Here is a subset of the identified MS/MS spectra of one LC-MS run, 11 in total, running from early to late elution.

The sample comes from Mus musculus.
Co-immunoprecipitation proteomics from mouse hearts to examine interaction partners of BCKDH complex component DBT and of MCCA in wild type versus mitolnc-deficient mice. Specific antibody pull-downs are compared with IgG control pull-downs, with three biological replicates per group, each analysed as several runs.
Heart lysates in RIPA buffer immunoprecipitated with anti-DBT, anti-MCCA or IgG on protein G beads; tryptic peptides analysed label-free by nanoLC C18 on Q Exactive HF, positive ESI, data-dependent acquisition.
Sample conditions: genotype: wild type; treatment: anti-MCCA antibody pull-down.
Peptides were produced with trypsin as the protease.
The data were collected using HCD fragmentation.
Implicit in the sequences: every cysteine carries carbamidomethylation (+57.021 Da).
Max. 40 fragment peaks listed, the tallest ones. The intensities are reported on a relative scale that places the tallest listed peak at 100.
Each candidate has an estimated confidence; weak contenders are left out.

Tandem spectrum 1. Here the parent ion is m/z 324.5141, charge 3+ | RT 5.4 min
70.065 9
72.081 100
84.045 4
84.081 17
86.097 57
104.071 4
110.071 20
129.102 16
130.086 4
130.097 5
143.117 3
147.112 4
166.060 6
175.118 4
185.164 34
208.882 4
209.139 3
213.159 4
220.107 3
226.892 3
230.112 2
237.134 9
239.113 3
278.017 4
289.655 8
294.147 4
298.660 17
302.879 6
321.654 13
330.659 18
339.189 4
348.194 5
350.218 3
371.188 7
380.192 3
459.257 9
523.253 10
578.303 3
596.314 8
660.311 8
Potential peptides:
#1 VIVHTQM(ox)K, probability 90%
Mods: oxidation on M7; Precursor mass error: -6.7 ppm; Backbone bonds with an ion: 5 of 7; From protein: Large ribosomal subunit protein uL3-like (Rpl3l, E9PWZ3); Residues the ladder does not order: V1-I2, T5-Q6
What each peak is:
72.081,V immonium
86.097,L/I immonium
185.164,a2
110.071,H immonium
330.659,y5++
298.660,y5-CH4SO++
84.081,K-NH3 immonium
129.102,y1-H2O
321.654,y5-H2O++
523.253,y4
459.257,y4-CH4SO
237.134,VH internal
596.314,y5-CH4SO
660.311,y5
371.188,y6-H2O++
348.194,y6-CH4SO++
213.159,b2
294.147,y2
84.045,Q-NH3 immonium
147.112,y1
130.086,y1-NH3
239.113,HT internal
380.192,y6++
350.218,IVH internal
209.139,VH-CO internal
230.112,TQ internal

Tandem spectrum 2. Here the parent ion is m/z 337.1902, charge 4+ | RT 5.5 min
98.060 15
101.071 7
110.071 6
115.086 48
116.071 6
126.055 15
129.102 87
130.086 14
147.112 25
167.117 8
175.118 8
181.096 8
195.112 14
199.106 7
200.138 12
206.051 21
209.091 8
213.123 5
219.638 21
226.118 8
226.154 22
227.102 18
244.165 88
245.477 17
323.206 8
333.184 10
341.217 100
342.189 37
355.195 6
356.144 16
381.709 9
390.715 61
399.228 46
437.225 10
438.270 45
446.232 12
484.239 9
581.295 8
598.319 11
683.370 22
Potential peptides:
#1 AKKPEEPQPPPK, probability 99%
Mods: none; Precursor mass error: -6.3 ppm; Backbone bonds with an ion: 7 of 11; From protein: Titin (Ttn, A2ASS6); Residues the ladder does not order: A1-K2, K3-E6
What each peak is:
341.217,y3
244.165,y2
129.102,y1-H2O
390.715,b7++
438.270,y4
342.189,b6++
147.112,y1
226.154,y2-H2O
683.370,b6
219.638,y4++
227.102,PE internal
356.144,PEE internal
130.086,y1-NH3
195.112,PP internal
200.138,b2
446.232,b8-NH3++
333.184,b6-H2O++
381.709,b7-H2O++
484.239,KPEE internal
226.118,PQ internal
323.206,y3-H2O
167.117,PP-CO internal
209.091,PE-H2O internal
199.106,PE-CO internal
101.071,Q immonium
355.195,KPE internal

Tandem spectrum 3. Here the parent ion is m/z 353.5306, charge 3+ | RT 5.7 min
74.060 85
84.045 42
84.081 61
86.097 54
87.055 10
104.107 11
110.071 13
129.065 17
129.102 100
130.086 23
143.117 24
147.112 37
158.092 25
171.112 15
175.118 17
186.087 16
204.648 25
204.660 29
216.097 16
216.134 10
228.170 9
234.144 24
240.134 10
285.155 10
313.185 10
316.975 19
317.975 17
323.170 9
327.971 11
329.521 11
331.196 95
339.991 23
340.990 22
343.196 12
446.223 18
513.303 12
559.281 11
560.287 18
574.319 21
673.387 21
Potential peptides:
#1 TNAVVKDPSK, probability 99%
Mods: none; Precursor mass error: -6.4 ppm; Backbone bonds with an ion: 7 of 9; From protein: Laminin subunit alpha-2 (Lama2, Q60675); Residues the ladder does not order: T1-N2, A3-V4
What each peak is:
129.102,y1-H2O
331.196,y3
74.060,y1++
84.081,K-NH3 immonium
147.112,y1
234.144,y2
130.086,y1-NH3
673.387,y6
574.319,y5
446.223,y4
216.097,b2
343.196,VKD internal
87.055,N immonium
285.155,NAV internal
313.185,y3-H2O
216.134,y2-H2O

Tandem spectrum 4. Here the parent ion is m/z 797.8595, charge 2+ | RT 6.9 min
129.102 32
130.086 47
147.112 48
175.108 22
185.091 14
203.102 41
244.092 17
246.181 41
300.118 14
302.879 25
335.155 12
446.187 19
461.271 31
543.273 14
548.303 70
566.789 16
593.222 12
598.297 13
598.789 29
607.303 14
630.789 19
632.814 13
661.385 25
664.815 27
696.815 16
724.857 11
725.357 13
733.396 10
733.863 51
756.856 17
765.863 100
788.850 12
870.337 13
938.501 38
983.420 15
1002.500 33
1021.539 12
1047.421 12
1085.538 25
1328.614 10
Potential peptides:
#1 TTDQM(ox)GM(ox)HISSQVK, probability 99%
Mods: oxidation on M5 and oxidation on M7; Precursor mass error: -5.2 ppm; Backbone bonds with an ion: 8 of 13; From protein: Titin (Ttn, A2ASS6); Residues the ladder does not order: D3-Q4, G6-H8, S11-Q12
What each peak is:
765.863,p-CH4SO++
548.303,y5
147.112,y1
130.086,y1-NH3
203.102,b2
246.181,y2
938.501,y9-CH4SO
1002.500,y9
129.102,y1-H2O
461.271,y4
664.815,y12-CH4SO++
661.385,y6
1085.538,y10-CH4SO
175.108,a2
630.789,y11-NH3++
446.187,b4
244.092,DQ internal
696.815,y12++
983.420,b9-CH4SO
185.091,b2-H2O
300.118,b3-H2O
870.337,b8-CH4SO
788.850,p-H2O++
593.222,b5
1047.421,b9

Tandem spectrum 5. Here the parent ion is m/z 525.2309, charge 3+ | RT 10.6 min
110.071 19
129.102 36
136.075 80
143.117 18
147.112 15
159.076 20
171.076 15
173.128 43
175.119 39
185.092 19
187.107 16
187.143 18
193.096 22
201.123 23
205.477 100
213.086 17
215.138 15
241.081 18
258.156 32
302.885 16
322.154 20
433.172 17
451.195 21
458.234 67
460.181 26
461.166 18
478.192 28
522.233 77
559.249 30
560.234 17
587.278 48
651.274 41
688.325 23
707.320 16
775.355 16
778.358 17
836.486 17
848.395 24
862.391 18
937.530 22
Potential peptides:
#1 QEGYVASSTEAEM(ox)R, probability 90%
Mods: oxidation on M13; Precursor mass error: -1.1 ppm; Backbone bonds with an ion: 6 of 13; From protein: Titin (Ttn, A2ASS6); Residues the ladder does not order: Q1-Y4, V5-T9
What each peak is:
136.075,Y immonium
522.233,y4
458.234,y4-CH4SO
587.278,y5-CH4SO
651.274,y5
175.119,y1
258.156,y2-CH4SO
559.249,b5-H2O
478.192,b4
460.181,b4-H2O
688.325,y6-CH4SO
451.195,y3
322.154,y2
862.391,y8-CH4SO
241.081,b2-NH3
461.166,b4-NH3
560.234,b5-NH3
775.355,y7-CH4SO

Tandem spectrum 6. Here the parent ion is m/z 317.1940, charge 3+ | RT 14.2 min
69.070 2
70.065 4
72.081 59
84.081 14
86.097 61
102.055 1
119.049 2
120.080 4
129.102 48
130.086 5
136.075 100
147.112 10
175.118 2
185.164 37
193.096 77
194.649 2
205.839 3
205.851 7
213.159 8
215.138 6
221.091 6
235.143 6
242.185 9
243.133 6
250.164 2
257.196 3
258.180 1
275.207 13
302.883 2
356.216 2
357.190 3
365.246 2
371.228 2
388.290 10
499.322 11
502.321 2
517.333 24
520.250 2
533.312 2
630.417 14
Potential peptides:
#1 GYVIELKK, probability 99%
Mods: none; Precursor mass error: -4.5 ppm; Backbone bonds with an ion: 6 of 7; From protein: Titin (Ttn, A2ASS6); Residues the ladder does not order: G1-Y2
What each peak is:
136.075,Y immonium
193.096,a2
86.097,L/I immonium
72.081,V immonium
129.102,y1-H2O
185.164,VI-CO internal
517.333,y4
630.417,y5
84.081,K-NH3 immonium
275.207,y2
499.322,y4-H2O
147.112,y1
388.290,y3
242.185,LK internal
213.159,VI internal
243.133,IE internal
221.091,b2
215.138,IE-CO internal
130.086,y1-NH3
257.196,y2-H2O
371.228,ELK internal
365.246,y6++
250.164,y4-H2O++
356.216,IEL internal
194.649,y3++
258.180,y2-NH3
102.055,E immonium

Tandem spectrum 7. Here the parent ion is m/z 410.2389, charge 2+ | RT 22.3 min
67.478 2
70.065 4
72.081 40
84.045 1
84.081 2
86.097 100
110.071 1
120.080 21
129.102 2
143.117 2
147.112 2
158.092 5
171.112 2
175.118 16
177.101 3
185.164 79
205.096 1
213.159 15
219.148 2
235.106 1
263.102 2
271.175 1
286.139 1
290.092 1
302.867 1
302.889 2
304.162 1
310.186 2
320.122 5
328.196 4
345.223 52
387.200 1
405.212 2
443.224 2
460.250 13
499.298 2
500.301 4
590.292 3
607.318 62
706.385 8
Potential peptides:
#1 LVFDGLR, probability 99%
Mods: none; Precursor mass error: -2.2 ppm; Backbone bonds with an ion: 5 of 6; From protein: Desmoplakin (Dsp, E9Q557); Residues the ladder does not order: G5-L6
What each peak is:
86.097,L/I immonium
185.164,a2
607.318,y5
345.223,y3
72.081,V immonium
120.080,F immonium
175.118,y1
213.159,b2
460.250,y4
706.385,y6
158.092,y1-NH3
320.122,FDG internal
328.196,y3-NH3
590.292,y5-NH3
143.117,GL-CO internal
443.224,y4-NH3
263.102,FD internal
171.112,GL internal
235.106,FD-CO internal
286.139,DGL internal
271.175,y2-NH3
304.162,y5++

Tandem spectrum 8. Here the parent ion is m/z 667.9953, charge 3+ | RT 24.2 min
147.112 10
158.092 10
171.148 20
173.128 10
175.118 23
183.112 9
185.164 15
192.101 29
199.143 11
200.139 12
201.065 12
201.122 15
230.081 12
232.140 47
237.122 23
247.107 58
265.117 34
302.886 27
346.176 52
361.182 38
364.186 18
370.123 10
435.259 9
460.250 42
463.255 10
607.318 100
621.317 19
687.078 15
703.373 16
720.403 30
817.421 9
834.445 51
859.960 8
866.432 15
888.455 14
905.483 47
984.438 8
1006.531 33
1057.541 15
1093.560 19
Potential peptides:
#1 YTVVAGGNM(ox)STANLFVEGR, probability 99%
Mods: oxidation on M9; Precursor mass error: +0.7 ppm; Backbone bonds with an ion: 13 of 18; From protein: Titin (Ttn, A2ASS6); Residues the ladder does not order: Y1-T2, A5-M9
What each peak is:
607.318,y5
247.107,b2-H2O
346.176,b3-H2O
834.445,y7
232.140,y2
905.483,y8
460.250,y4
361.182,y3
265.117,b2
1006.531,y9
720.403,y6
237.122,a2
175.118,y1
171.148,VV-CO internal
1093.560,y10
364.186,b3
703.373,y6-NH3
201.122,TV internal
888.455,y8-NH3
199.143,VV internal
463.255,b4
173.128,TV-CO internal
158.092,y1-NH3
183.112,TV-H2O internal
435.259,a4
817.421,y7-NH3

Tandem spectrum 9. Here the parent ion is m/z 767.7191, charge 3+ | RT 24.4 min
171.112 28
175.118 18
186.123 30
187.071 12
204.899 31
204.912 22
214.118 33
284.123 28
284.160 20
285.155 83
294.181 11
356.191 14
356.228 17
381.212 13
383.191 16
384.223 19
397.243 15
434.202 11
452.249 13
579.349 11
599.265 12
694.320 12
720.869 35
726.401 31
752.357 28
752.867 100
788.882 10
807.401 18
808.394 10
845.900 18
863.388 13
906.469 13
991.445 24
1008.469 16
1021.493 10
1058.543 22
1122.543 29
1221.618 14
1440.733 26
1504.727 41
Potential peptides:
#1 AVNVAGVGEPGEVTDVIEM(ox)KDR, probability 99%
Mods: oxidation on M19; Precursor mass error: +1.6 ppm; Backbone bonds with an ion: 12 of 21; From protein: Titin (Ttn, A2ASS6); Residues the ladder does not order: A1-V2, A5-V7, G8-E9, P10-E12, E18-D21
What each peak is:
752.867,y13++
285.155,b3
1504.727,y13
720.869,y13-CH4SO++
214.118,VN internal
186.123,VN-CO internal
1122.543,y9
171.112,b2
284.123,GEP internal
1440.733,y13-CH4SO
1058.543,y9-CH4SO
384.223,b4
175.118,y1
845.900,y15++
807.401,y6
356.228,a4
383.191,VGEP internal
1221.618,y10
906.469,y7
599.265,PGEVTD internal
187.071,GE internal
694.320,y5
1021.493,y8
Probably mixed in: SPVISIEPPSSTVQQGQDASFK, charge 3, m/z 768.05; its peaks: b3 284.160, y2 294.181, y3 381.212, b4 397.243, y4 452.249, b7 726.401, y7 752.357, y9 1008.469

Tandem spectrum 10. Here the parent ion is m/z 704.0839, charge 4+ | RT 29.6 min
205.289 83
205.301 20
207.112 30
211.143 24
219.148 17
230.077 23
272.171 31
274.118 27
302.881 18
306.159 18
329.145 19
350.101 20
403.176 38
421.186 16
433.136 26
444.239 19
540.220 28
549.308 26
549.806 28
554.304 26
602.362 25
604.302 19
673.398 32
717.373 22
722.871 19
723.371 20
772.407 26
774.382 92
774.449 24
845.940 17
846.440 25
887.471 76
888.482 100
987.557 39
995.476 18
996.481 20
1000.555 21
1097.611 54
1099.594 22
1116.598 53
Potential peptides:
#1 DSM(ox)TISWHEPLSDGGSPILGYHIER, probability 90%
Mods: oxidation on M3; Precursor mass error: -2.2 ppm; Backbone bonds with an ion: 7 of 24; From protein: Titin (Ttn, A2ASS6); Residues the ladder does not order: D1-M3, T4-S16, H22-R25
What each peak is:
774.382,y6
887.471,y7
1097.611,y9
540.220,SWHE internal
549.806,y9++ iso1
433.136,b4-H2O
554.304,y4
549.308,y9++
230.077,DGG internal
717.373,y5
1000.555,y8
350.101,b3
444.239,y7++

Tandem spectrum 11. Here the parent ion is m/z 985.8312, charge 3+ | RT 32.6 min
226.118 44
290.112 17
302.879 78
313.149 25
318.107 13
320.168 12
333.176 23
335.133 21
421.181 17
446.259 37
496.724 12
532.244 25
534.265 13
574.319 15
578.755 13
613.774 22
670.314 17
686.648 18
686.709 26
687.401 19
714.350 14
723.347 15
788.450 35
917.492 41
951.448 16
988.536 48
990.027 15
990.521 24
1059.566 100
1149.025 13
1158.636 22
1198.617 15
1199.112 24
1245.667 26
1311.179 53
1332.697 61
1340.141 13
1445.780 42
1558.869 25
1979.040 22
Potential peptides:
#1 GNYPQSSTAAPDHALLSSVAAETLQLGEK, probability 90%
Mods: none; Precursor mass error: +3.3 ppm; Backbone bonds with an ion: 16 of 28; From protein: Titin (Ttn, A2ASS6); Residues the ladder does not order: G1-Y3, P4-Q5, S6-A10, P11-A14, G27-K29
What each peak is:
1059.566,y10
1332.697,y13
1311.179,y26++
988.536,y9
226.118,PQ internal
1445.780,y14
917.492,y8
446.259,y4
788.450,y7
1245.667,y12
313.149,PQS internal
1558.869,y15
990.521,y19++ iso1
1199.112,y24++ iso1
333.176,y3
1979.040,y19
1158.636,y11
335.133,b3
687.401,y6
421.181,APDH internal
574.319,y5
990.027,y19++
1198.617,y24++
534.265,PDHAL internal
318.107,b3-NH3